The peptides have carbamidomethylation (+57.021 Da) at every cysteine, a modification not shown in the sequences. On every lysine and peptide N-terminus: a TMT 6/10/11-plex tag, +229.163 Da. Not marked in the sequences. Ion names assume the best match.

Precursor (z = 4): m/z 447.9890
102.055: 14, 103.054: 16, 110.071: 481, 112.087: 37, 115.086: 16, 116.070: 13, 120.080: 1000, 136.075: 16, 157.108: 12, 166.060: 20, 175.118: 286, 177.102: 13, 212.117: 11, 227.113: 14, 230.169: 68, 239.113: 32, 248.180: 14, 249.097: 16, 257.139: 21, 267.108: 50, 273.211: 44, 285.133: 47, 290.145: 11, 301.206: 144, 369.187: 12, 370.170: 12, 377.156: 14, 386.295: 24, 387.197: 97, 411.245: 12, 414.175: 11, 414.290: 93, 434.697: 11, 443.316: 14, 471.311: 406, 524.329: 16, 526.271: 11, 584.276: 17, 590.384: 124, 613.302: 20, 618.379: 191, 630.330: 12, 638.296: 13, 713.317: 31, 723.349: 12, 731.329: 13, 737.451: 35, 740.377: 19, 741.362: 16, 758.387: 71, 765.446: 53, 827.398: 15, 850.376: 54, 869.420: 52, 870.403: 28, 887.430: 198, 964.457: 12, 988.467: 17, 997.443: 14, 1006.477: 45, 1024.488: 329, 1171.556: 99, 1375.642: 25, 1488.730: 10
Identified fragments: 175.12 (y1 +R), 290.15 (y2 +D), 387.20 (y3 +P), 630.33 (y5 +SR), 758.39 (y6 +Q), 887.43 (y7 +E), 1024.49 (y8 +H), 1171.56 (y9 +F), 1375.64 (y11 +GF), 1488.73 (y12 +L), 301.21 (b1 +A), 414.29 (b2 +L), 471.31 (b3 +G), 618.38 (b4 +F), 765.45 (b5 +F), 157.11 (y1-H2O), 369.19 (y3-H2O), 370.17 (y3-NH3), 526.27 (y4-NH3), 613.30 (y5-NH3), 740.38 (y6-H2O), 741.36 (y6-NH3), 869.42 (y7-H2O), 870.40 (y7-NH3), 1006.48 (y8-H2O), 273.21 (a1), 386.30 (a2), 443.32 (a3), 590.38 (a4), 737.45 (a5), 239.11 (int HE-CO), 249.10 (int HE-H2O), 257.14 (int FH-CO), 267.11 (int HE), 285.13 (int FH), 414.18 (int FHE), 102.06 (E immonium), 110.07 (H immonium), 112.09 (R-NH3 immonium), 120.08 (F immonium), 230.17 (intact tag)
ID: ALGFFHEQSRPDR, probability 0.99
Chemical formula: C77[13C]4H122N23[15N]O22; Calculated mass: 1787.9270 Da; Mass error: -0.1 ppm; Measured neutral mass: 1787.927 Da; Termini: one end was not made by the enzyme

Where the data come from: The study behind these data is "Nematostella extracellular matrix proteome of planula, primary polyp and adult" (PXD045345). The sample was sourced from Nematostella vectensis. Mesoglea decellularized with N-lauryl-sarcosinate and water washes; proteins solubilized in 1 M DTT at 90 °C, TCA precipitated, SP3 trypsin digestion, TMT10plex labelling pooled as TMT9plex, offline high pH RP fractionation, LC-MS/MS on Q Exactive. Recorded for this sample: material: decellularized mesoglea (extracellular matrix). The proteins had been digested by trypsin. Mass spectrometer used: Q Exactive.